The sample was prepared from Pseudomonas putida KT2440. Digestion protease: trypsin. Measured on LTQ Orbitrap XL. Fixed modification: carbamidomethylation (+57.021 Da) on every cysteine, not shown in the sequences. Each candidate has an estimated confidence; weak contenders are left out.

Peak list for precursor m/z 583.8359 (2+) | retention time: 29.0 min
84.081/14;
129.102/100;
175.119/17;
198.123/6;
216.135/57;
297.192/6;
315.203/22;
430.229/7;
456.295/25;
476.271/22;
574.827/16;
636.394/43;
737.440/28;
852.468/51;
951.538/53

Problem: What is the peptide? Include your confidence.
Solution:
  SKVDTPHVKR | 99%

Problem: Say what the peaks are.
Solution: 216.135 b2+, 951.538 y8+, 852.468 y7+, 636.394 y5+, 737.440 y6+, 315.203 b3+, 476.271 y8++, 175.119 y1+, 574.827 p-H2O++, 84.081 immonium K-NH3, 430.229 b4+, 297.192 b3-H2O+, 198.123 b2-H2O+

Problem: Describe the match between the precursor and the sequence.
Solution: Against the calculated m/z of 583.8357, the error is +0.4 ppm.

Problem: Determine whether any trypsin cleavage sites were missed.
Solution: After K2 and K9; 2 in total.

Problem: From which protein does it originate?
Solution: Ribonuclease R (rnr, Q88DE6), residues 602 to 611.